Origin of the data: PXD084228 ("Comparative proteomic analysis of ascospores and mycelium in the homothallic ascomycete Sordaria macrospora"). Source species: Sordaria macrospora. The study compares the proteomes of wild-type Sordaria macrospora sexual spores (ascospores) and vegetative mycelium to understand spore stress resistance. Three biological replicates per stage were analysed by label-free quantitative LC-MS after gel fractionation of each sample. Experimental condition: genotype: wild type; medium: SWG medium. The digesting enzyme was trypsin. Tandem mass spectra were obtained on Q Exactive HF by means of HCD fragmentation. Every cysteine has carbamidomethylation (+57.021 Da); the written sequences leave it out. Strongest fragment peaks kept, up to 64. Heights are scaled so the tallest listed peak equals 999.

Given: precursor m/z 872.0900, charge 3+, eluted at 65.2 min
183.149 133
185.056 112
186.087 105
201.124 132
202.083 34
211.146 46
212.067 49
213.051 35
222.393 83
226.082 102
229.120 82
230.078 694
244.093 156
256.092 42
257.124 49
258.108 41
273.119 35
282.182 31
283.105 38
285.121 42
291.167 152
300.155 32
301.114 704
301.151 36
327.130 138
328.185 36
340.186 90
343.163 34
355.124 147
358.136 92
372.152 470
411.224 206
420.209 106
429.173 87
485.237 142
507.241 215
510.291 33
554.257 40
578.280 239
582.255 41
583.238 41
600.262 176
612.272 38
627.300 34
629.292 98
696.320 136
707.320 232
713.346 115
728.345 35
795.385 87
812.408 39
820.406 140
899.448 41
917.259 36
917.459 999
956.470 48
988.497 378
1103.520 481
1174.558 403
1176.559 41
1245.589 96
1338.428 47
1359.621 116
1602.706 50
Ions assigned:
m/z 291.167: y3
m/z 420.209: y4
m/z 507.241: y5
m/z 578.280: y6
m/z 707.320: y7
m/z 820.406: y8
m/z 917.459: y9
m/z 988.497: y10
m/z 1103.520: y11
m/z 1174.558: y12
m/z 1245.589: y13
m/z 230.078: b2
m/z 301.114: b3
m/z 372.152: b4
m/z 485.237: b5
m/z 600.262: b6
m/z 713.346: b7
m/z 812.408: b8
m/z 899.448: y9-H2O
m/z 212.067: b2-H2O
m/z 213.051: b2-NH3
m/z 283.105: b3-H2O
m/z 355.124: b4-NH3
m/z 582.255: b6-H2O
m/z 583.238: b6-NH3
m/z 696.320: b7-NH3
m/z 795.385: b8-NH3
m/z 202.083: a2
m/z 273.119: a3
m/z 183.149: internal PL-CO
m/z 186.087: internal NA
m/z 201.124: internal VT
m/z 211.146: internal PL
m/z 226.082: internal NE-H2O
m/z 229.120: internal LD
m/z 244.093: internal NE
m/z 257.124: internal NAA
m/z 258.108: internal AAD
m/z 282.182: internal APL
m/z 300.155: internal ALD
m/z 328.185: internal DLV
m/z 340.186: internal PLE
m/z 343.163: internal VNE
m/z 358.136: internal NEN
m/z 411.224: internal APLE
m/z 429.173: internal NENA
m/z 627.300: internal PLEASE
Peptide matches:
1. DNAALDLVTVNENAADAPLEASEGSK 0.99
Monoisotopic mass: 2613.2406 Da
Error: +2.9 ppm
Intensity explained: 88%
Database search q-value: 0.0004
Observed mass: 2613.248 Da
Stretches of unproven order: D1-N2, T9-N13, G24-K26